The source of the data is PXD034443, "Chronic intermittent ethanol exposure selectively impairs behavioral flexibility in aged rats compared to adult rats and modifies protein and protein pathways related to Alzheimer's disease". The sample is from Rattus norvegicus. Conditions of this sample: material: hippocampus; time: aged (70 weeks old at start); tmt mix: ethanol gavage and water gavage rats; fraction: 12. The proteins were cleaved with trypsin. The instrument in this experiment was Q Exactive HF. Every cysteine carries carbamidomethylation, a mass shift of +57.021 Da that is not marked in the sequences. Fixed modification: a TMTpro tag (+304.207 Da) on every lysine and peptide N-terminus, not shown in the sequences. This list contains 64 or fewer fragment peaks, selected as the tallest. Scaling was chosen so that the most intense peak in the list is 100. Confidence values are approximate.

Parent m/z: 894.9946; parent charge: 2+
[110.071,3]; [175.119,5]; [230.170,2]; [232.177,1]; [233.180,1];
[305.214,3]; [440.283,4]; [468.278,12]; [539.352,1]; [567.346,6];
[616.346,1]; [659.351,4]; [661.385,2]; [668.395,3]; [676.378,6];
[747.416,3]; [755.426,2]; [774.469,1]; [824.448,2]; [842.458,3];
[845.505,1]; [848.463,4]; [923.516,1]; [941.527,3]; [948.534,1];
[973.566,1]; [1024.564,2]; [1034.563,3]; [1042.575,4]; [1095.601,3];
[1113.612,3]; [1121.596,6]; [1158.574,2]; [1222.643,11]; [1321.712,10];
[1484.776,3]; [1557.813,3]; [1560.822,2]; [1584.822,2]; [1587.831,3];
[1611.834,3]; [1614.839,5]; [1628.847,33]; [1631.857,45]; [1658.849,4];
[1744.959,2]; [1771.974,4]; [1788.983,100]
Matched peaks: y1 +R = 175.12 | y6 = 676.38 | y7 +A = 747.42 | y8 +T = 848.46 | y10 +SV = 1034.56 | y11 +S = 1121.60 | y12 +T = 1222.64 | y13 +V = 1321.71 | b1 +Y = 468.28 | b2 +V = 567.35 | b3 +T = 668.40 | b4 +S = 755.43 | b5 +S = 842.46 | b6 +V = 941.53 | b7 +T = 1042.58 | b8 +A = 1113.61 | y6-17 = 659.35 | b5-18 = 824.45 | b6-18 = 923.52 | b7-18 = 1024.56 | b8-18 = 1095.60 | a1 = 440.28 | a2 = 539.35 | parent = 1788.98 | tag ion = 305.21
Peptide: YVTSSVTAPGSFLR
ID confidence: confident
Could also be: n/a
PTMs: only the fixed ones
Molecular formula: C75[13C]7H130N18[15N]2O24
Calculated monoisotopic mass: 1787.9742 Da
Precursor error: +0.2 ppm
Intensity explained: 62%
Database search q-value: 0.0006
Protein match: Inactive hydroxysteroid dehydrogenase-like protein 1 (Hsdl1, Q4V8B7)
Location: 250-263
Observed mass: 1787.975 Da
Termini: one end was not made by the enzyme